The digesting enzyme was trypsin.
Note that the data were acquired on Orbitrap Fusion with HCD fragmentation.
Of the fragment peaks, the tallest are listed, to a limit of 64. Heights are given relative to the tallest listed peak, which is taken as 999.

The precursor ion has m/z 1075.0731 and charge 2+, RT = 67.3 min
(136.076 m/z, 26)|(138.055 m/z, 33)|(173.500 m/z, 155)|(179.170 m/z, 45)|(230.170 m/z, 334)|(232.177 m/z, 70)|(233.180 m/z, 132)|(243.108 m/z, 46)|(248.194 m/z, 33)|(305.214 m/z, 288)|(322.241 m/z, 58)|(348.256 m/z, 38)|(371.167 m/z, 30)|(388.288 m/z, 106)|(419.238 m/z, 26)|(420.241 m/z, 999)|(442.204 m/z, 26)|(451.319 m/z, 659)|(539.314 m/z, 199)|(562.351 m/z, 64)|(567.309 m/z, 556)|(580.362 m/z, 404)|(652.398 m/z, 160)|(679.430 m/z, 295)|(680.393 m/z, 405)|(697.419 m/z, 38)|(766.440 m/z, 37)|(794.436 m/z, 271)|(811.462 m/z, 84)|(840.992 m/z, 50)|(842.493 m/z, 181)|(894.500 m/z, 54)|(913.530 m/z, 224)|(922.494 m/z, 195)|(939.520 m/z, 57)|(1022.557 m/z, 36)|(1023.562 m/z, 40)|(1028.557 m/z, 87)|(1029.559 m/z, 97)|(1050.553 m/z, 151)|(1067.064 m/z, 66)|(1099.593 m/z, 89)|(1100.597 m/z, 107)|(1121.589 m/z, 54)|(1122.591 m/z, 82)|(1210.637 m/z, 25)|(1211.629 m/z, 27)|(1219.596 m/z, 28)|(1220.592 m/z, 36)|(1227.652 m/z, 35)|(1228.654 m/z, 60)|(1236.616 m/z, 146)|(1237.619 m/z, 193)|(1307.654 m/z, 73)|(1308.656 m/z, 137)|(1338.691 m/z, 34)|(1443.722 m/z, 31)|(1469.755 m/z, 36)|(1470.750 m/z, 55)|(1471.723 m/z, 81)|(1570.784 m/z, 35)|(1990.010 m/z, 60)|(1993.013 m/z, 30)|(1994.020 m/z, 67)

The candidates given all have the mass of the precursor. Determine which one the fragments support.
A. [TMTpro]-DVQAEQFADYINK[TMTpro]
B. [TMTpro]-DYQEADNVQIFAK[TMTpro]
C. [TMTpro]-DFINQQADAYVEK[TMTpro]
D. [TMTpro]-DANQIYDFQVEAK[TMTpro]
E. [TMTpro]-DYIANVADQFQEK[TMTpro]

Answer: C
Number of matched b and y ions: 5 for A, 3 for B, 18 for C, 2 for D and 3 for E.

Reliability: 0.99
Matched peaks:
136.08	imm(Y)
243.11	int(NQ)
305.21	whole tag
371.17	int(NQQ)
420.24	b1
442.20	int(NQQA)
451.32	y1
539.31	a2
562.35	y2-H2O
567.31	b2
580.36	y2
652.40	a3
679.43	y3
680.39	b3
766.44	a4
794.44	b4
842.49	y4
894.50	a5
913.53	y5
922.49	b5
1022.56	a6
1023.56	a6 iso1
1028.56	y6
1029.56	y6 iso1
1050.55	b6
1099.59	y7
1100.60	y7 iso1
1121.59	b7
1219.60	b8-NH3
1220.59	b8-NH3 iso1
1227.65	y8
1236.62	b8
1237.62	b8 iso1
1307.65	b9
1338.69	y9-NH3
1469.76	y10
1470.75	y10 iso1